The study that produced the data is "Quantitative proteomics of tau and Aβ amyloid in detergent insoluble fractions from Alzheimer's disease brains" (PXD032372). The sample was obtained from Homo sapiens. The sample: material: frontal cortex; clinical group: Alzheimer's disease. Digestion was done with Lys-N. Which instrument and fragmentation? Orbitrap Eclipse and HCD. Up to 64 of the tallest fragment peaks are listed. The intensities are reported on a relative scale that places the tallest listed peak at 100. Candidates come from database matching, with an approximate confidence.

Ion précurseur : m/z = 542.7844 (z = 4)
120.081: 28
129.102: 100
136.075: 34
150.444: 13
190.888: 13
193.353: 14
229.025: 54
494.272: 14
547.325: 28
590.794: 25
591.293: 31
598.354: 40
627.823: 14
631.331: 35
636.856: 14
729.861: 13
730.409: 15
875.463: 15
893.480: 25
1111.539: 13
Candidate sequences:
1. KYAIAVNDLGTEYVHRYVG, probability 0.90
Monoisotopic mass: 2167.1062 Da; Error: +1.1 ppm; Intensity explained: 41%; Species: Homo sapiens; Precursor neutral mass: 2167.108 Da; Stretches of unproven order: K1-A5, V6-D8, G10-E12, R16-G19
Peaks accounted for: 136.075: immonium Y | 494.272: y4 | 547.325: b5 | 590.794: y10^2 | 591.293: y10^2 13C | 631.331: y5 | 730.409: y6 | 875.463: b8 | 893.480: y7